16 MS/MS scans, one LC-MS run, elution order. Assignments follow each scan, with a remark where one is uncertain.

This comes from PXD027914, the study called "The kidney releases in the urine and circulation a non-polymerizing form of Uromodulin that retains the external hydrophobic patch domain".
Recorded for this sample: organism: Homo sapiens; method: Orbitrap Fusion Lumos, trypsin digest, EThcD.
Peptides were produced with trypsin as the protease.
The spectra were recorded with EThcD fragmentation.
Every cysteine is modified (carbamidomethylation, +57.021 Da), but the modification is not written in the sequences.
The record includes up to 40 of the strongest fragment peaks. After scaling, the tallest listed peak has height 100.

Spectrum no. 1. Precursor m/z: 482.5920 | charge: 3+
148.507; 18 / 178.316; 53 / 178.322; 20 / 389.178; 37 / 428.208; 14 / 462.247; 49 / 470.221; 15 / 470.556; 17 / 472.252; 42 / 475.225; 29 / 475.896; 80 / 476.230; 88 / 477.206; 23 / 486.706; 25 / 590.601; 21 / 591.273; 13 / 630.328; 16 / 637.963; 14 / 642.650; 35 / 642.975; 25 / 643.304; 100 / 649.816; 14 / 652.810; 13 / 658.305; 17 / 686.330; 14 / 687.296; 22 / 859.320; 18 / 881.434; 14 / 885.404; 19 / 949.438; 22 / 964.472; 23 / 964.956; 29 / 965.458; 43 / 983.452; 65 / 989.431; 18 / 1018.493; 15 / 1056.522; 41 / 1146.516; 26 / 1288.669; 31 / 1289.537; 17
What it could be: {"VALQHNHITDAAR": "probable"}
Theoretical neutral mass: 1444.7535 Da; Bonds covered: 4 of 12
Identified fragments:
630.328	z6
881.434	z8
1018.493	z9
1288.669	c12

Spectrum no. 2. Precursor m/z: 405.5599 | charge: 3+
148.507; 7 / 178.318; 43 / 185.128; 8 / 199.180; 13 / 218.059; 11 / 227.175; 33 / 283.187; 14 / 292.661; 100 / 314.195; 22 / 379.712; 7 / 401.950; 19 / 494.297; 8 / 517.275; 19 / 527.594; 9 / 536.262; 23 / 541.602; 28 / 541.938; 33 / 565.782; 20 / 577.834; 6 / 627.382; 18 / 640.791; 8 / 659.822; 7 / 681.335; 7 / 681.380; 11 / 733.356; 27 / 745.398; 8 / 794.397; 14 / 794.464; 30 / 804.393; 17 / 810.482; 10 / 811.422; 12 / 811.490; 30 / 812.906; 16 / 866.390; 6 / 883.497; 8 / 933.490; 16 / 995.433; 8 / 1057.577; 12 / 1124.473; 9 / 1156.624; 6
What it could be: {"KHDFTVNVVR": "probable"}
Theoretical neutral mass: 1213.6568 Da; Bonds covered: 3 of 9
Identified fragments:
283.187	c2
745.398	c6
933.490	z8
1057.577	c9

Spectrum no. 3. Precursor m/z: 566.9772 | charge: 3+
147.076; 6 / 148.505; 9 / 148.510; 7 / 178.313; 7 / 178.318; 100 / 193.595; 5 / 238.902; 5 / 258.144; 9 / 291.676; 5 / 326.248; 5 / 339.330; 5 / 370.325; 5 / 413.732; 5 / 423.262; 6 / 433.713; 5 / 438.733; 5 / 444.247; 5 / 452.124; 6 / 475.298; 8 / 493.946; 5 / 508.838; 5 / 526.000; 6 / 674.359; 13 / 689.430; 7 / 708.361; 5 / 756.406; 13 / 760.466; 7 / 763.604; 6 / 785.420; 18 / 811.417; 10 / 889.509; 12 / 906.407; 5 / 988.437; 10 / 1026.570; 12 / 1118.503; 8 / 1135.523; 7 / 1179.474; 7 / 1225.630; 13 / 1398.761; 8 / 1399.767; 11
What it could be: {"RLTSTLAEHSSVVNGK": "probable"}
Theoretical neutral mass: 1697.9060 Da; Bonds covered: 7 of 15
Identified fragments:
475.298	c4
674.359	z7
689.430	c6
760.466	c7
785.420	c15²⁺
811.417	z8
889.509	c8
1026.570	c9
1225.630	z12
1398.761	c13
1399.767	c13 isotope

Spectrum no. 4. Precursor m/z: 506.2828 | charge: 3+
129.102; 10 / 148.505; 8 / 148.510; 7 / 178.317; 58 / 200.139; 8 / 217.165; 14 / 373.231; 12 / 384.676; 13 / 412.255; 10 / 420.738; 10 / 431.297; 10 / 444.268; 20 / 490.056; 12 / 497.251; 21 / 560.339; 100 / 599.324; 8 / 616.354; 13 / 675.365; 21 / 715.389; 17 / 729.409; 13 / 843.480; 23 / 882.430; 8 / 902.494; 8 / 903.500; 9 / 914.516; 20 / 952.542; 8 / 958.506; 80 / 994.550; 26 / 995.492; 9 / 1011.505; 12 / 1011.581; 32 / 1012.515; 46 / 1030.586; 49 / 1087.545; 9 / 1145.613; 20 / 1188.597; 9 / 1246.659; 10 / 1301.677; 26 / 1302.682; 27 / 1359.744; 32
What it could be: {"AKLTEDNIKDTLR": "secure"}
Theoretical neutral mass: 1515.8257 Da; Bonds covered: 11 of 12
Identified fragments:
200.139	b2
217.165	c2
373.231	z3
431.297	c4
560.339	c5
616.354	z5
675.365	c6
715.389	z12²⁺
843.480	z7
902.494	c8
903.500	c8 isotope
958.506	z8
1030.586	c9
1087.545	z9
1145.613	c10
1188.597	z10
1246.659	c11
1301.677	z11
1302.682	z11+H
1359.744	c12

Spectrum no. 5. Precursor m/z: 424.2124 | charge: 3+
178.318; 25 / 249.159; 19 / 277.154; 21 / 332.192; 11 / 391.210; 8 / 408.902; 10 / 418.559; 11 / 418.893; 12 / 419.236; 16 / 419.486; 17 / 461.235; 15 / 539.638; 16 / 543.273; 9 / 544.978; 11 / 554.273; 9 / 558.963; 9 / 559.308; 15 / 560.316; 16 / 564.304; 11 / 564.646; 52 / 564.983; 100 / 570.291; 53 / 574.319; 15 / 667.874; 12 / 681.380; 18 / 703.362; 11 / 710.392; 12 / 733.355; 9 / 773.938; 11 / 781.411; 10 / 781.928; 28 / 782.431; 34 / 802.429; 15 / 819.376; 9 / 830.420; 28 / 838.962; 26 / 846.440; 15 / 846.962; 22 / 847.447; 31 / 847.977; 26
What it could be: {"ANLHYYFTNK": "uncertain"}
Identified fragments:
543.273	y8²⁺
819.376	z6

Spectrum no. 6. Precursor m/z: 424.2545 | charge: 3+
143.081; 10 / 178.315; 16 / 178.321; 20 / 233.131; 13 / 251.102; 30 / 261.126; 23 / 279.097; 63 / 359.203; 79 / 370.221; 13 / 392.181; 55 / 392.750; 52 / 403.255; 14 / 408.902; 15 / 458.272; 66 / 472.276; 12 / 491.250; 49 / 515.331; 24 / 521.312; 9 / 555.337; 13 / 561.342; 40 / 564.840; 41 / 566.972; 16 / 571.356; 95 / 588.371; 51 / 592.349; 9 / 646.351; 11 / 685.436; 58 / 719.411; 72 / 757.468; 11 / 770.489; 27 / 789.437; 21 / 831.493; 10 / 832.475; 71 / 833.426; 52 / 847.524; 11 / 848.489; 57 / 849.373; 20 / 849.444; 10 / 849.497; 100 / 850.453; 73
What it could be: {"AAALAAEITGVRK": "probable"}
Theoretical neutral mass: 1269.7405 Da; Bonds covered: 3 of 12
Identified fragments:
143.081	b2
521.312	z10²⁺
564.840	y11²⁺
592.349	z12²⁺

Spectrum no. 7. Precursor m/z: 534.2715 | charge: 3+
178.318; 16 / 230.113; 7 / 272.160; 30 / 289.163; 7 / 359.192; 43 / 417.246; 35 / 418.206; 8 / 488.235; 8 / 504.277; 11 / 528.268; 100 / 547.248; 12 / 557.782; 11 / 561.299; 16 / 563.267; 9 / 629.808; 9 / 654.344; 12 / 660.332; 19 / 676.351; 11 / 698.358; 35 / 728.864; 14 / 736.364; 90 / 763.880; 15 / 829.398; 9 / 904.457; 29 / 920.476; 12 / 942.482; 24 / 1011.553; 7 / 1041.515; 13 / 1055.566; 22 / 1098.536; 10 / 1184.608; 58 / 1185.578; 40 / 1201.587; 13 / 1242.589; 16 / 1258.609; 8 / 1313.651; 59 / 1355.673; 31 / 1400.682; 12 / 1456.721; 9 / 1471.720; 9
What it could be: {"QTLGSGHMILEESAK": "secure"}
Theoretical neutral mass: 1599.7927 Da; Bonds covered: 14 of 14
Identified fragments:
230.113	b2
272.160	internal TLG
289.163	z3
359.192	internal TLGS
417.246	c4
418.206	z4
504.277	c5
528.268	prec-H2O³⁺
547.248	z5
557.782	y10²⁺
561.299	c6
563.267	y5
629.808	y12²⁺
660.332	z6
676.351	y6
698.358	c7
728.864	z14²⁺
736.364	c14²⁺
829.398	c8
904.457	z8
920.476	y8
942.482	c9
1041.515	z9
1055.566	c10
1098.536	z10
1184.608	c11
1185.578	z11
1201.587	y11
1242.589	z12
1258.609	y12
1313.651	c12
1355.673	z13
1400.682	c13
1456.721	z14
1471.720	c14

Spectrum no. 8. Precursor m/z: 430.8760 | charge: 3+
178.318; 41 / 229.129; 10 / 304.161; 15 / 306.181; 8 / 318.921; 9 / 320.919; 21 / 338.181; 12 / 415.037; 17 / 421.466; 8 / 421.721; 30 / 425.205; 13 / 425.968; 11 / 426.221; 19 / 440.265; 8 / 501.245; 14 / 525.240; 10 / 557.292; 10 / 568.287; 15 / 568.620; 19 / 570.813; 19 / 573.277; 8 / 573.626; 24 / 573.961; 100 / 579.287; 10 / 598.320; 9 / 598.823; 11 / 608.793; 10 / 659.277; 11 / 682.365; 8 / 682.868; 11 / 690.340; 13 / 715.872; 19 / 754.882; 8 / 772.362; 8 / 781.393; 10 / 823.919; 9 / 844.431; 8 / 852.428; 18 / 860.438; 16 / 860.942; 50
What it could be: {"EFREDLYYR": "probable"}
Theoretical neutral mass: 1289.6041 Da; Bonds covered: 4 of 8
Identified fragments:
338.181	y2
501.245	y3
573.277	z8²⁺
579.287	c4
659.277	b5-H2O
772.362	b6-H2O

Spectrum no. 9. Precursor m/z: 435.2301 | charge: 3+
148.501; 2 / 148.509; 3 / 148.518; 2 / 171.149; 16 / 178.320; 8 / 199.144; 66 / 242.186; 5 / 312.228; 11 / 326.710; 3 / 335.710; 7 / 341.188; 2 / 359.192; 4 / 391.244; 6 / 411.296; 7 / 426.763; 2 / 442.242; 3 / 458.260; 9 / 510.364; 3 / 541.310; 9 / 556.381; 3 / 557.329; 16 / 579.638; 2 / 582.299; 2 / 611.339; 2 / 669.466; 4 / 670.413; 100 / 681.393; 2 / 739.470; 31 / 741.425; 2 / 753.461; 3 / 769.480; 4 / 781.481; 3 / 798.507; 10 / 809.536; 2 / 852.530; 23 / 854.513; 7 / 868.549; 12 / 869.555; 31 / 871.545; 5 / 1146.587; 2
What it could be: {"GRPDGVVDYLGR": "probable"}
Theoretical neutral mass: 1302.6680 Da; Bonds covered: 3 of 11
Identified fragments:
341.188	b7²⁺
582.299	b6
1146.587	c11
Apparently also in the isolation window: VVLVVPDK, 2+, precursor 434.78. Ions: b2 199.144, b3 312.228, y3 359.192, b4 411.296, y4 458.260, b5 510.364, y5 557.329, y6 670.413, y7 769.480

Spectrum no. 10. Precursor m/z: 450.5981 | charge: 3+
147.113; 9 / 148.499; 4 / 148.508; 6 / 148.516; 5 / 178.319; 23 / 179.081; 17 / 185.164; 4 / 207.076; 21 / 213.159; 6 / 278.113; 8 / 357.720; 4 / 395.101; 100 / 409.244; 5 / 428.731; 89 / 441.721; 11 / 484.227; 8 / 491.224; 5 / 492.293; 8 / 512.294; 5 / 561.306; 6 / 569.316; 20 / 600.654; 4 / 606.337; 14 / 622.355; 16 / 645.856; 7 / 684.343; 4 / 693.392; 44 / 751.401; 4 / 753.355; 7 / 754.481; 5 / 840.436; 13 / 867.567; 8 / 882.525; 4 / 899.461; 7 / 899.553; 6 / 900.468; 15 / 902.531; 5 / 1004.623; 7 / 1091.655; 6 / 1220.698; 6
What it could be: {"LVNPLISLHSEK": "secure"}
Theoretical neutral mass: 1348.7715 Da; Bonds covered: 8 of 11
Identified fragments:
147.113	y1
185.164	a2
213.159	b2
484.227	z4
512.294	y9²⁺
561.306	z10²⁺
569.316	y10²⁺
684.343	z6
754.481	c7
867.567	c8
1004.623	c9
1091.655	c10
1220.698	c11

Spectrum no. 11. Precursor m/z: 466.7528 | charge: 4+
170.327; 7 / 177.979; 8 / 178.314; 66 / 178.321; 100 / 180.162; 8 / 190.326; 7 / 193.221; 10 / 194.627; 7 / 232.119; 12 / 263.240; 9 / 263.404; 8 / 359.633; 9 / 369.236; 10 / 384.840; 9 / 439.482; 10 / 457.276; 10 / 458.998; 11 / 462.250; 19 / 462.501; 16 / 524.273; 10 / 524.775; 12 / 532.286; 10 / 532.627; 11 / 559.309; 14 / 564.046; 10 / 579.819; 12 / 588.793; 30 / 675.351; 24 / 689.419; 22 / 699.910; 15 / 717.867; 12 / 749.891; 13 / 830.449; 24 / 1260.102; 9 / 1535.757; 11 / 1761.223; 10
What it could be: {"STLKLEEAWHHFIPR": "probable"}
Theoretical neutral mass: 1862.9792 Da; Bonds covered: 6 of 14
Identified fragments:
369.236	z3
462.250	prec-H2O⁴⁺
462.501	prec-H2O⁴⁺ isotope
524.273	z8²⁺
524.775	z8²⁺ isotope
532.286	y8²⁺
559.309	y13³⁺
588.793	z9²⁺
675.351	c11²⁺
689.419	c6
717.867	y11²⁺
830.449	z13²⁺

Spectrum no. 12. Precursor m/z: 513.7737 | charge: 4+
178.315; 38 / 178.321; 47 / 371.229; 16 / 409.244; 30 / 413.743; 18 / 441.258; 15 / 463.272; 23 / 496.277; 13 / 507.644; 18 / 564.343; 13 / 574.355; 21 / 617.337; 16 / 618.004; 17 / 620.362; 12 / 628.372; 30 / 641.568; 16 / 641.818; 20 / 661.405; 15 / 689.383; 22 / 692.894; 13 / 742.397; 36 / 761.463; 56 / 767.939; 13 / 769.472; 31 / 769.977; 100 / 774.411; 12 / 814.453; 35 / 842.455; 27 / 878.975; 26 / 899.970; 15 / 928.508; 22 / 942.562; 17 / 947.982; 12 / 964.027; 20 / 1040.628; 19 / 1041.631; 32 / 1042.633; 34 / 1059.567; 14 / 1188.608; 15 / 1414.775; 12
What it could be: {"AMADNRIEHVMISGIPVAK": "uncertain"}
Identified fragments:
617.337	y17³⁺
689.383	z13²⁺

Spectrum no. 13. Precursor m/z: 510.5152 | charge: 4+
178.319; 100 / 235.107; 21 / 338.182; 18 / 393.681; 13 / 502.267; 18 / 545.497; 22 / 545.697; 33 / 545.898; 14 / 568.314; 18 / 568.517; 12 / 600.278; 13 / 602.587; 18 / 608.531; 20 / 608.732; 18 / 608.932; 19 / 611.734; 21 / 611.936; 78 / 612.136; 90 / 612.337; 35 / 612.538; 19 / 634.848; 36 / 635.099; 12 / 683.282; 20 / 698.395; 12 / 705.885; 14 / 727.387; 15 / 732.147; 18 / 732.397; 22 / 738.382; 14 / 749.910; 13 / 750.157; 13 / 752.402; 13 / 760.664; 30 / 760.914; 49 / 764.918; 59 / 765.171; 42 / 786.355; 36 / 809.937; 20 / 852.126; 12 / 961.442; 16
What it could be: {"FGSEKYEIIAALNSFHGR": "uncertain"}
Identified fragments:
727.387	c13²⁺
809.937	y14²⁺

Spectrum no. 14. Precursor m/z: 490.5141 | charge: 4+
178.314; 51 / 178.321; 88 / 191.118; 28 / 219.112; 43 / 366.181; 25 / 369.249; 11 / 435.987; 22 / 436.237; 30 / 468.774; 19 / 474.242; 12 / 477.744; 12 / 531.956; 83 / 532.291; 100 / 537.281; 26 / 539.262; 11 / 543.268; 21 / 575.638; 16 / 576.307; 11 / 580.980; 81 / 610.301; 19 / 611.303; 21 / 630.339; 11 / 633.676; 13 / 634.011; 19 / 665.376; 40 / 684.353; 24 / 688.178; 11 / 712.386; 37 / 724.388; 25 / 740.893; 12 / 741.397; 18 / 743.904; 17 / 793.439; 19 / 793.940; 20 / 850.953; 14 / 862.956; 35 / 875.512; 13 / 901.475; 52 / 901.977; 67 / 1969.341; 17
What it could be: {"AFFPGKLPFPVMHVDTR": "secure"}
Theoretical neutral mass: 1958.0237 Da; Bonds covered: 12 of 16
Identified fragments:
191.118	a2
219.112	b2
366.181	b3
435.987	y15⁴⁺
436.237	y15⁴⁺ isotope
474.242	z4
477.744	y8²⁺
531.956	y14³⁺
532.291	y14³⁺ isotope
537.281	c5
543.268	z9²⁺
575.638	z15³⁺
580.980	y15³⁺
611.303	z5
630.339	b6-H2O
665.376	c6
712.386	z12²⁺
740.893	z13²⁺
741.397	z13²⁺ isotope
743.904	c13²⁺
793.439	c14²⁺
793.940	c14²⁺ isotope
850.953	c15²⁺
862.956	z15²⁺
875.512	c8
901.475	c16²⁺
901.977	c16²⁺ isotope

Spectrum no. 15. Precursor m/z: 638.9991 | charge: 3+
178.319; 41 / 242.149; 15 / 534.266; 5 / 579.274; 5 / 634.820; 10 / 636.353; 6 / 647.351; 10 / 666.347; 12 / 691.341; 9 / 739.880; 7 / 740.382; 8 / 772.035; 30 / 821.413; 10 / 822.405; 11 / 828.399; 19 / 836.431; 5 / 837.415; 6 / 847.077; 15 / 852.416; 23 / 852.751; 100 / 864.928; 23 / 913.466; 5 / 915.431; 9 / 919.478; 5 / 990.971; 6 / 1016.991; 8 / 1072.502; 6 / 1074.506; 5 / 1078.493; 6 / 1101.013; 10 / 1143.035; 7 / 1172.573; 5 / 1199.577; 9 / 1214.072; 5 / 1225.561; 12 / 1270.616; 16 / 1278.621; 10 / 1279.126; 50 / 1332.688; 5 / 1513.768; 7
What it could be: {"MIVAGFSAYSQILDFPR": "probable"}
Theoretical neutral mass: 1913.9710 Da; Bonds covered: 5 of 16
Identified fragments:
534.266	y4
636.353	c6
647.351	y5
1172.573	c11
1513.768	c14

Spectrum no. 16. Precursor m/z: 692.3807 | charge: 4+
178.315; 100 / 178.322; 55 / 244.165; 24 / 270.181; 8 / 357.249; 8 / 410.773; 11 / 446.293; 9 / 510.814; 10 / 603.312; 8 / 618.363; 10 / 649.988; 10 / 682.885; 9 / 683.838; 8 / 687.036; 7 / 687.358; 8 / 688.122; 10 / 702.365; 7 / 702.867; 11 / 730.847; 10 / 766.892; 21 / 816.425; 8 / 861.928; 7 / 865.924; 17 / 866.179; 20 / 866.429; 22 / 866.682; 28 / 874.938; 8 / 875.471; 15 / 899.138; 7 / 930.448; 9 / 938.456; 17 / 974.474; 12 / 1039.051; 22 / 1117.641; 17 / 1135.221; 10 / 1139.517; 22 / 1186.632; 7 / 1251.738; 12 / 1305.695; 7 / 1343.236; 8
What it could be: {"AGRPLLIVAEDVEGEALATLVVNNM[+15.9949]R": "probable"}
Theoretical neutral mass: 2765.4746 Da; Bonds covered: 7 of 25
Identified fragments:
410.773	b8²⁺
446.293	b9²⁺
510.814	b10²⁺
688.122	prec-NH3⁴⁺
702.365	y13²⁺
702.867	y13²⁺ isotope
766.892	y14²⁺
816.425	y15²⁺
865.924	z16²⁺
866.429	z16²⁺ isotope
930.448	z17²⁺
938.456	y17²⁺
1117.641	c22²⁺
1251.738	c12